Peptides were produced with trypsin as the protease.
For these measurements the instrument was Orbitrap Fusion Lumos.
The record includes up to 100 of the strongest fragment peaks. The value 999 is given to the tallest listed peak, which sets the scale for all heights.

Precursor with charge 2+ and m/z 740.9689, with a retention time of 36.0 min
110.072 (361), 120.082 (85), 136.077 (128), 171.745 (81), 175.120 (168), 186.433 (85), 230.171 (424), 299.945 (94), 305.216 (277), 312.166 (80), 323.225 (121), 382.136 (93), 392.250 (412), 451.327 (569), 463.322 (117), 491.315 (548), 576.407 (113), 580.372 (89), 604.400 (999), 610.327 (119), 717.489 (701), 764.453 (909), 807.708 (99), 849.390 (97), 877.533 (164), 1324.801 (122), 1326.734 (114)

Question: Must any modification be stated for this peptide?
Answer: Yes. To be listed: a TMTpro tag on the N-terminus and a TMTpro tag on K8.

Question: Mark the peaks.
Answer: 451.327 -> y1, 580.372 -> y2, 764.453 -> y4, 877.533 -> y5, 392.250 -> b1, 491.315 -> b2, 604.400 -> b3, 717.489 -> b4, 463.322 -> a2, 576.407 -> a3, 305.216 -> tag ion

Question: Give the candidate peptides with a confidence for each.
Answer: [TMTpro]-SVLLPSEK[TMTpro] (99%)

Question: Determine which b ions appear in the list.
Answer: b1, b2, b3 and b4.